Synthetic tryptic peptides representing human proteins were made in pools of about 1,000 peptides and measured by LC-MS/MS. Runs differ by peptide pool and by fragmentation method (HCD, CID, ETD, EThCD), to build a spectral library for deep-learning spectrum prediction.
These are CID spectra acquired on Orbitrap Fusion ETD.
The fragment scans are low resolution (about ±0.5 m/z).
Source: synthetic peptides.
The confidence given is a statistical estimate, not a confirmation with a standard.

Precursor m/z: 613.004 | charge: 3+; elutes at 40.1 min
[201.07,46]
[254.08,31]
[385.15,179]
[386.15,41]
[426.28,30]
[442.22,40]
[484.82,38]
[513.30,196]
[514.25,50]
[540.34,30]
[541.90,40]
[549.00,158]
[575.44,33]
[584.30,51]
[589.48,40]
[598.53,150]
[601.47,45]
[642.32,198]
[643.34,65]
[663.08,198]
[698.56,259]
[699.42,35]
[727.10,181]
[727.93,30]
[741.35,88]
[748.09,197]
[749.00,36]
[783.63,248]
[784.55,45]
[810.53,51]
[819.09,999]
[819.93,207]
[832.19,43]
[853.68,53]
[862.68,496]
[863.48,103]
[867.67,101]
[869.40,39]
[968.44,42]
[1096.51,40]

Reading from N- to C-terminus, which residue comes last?
That is arginine (R).

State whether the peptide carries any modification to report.
None to report.

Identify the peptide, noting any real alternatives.
ISAAVFHLEQVEQPLR
Reliability: 0.99

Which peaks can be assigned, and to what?
y14²⁺ = 819.09; y15²⁺ = 862.68; y11²⁺ = 698.56; y13²⁺ = 783.63; y5 = 642.32; b12²⁺ = 663.08; y12²⁺ = 748.09; y4 = 513.30; b13²⁺ = 727.10; y3 = 385.15; b10²⁺ = 549.00; b11²⁺ = 598.53; y6 = 741.35; y5+i = 643.34; y4+i = 514.25; b2 = 201.07; b15²⁺ = 832.19; b9 = 968.44; y3+i = 386.15; b5 = 442.22; b10 = 1096.51; y7 = 869.40; b9²⁺ = 484.82; b3-H2O = 254.08

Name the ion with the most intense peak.
m/z 819.09 is identified as y14²⁺, representing the last 14 residues (AAVFHLEQVEQPLR), charge 2+.

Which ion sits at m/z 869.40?
At m/z 869.40 the ion is y7, which denotes the last 7 residues (QVEQPLR), charge 1+.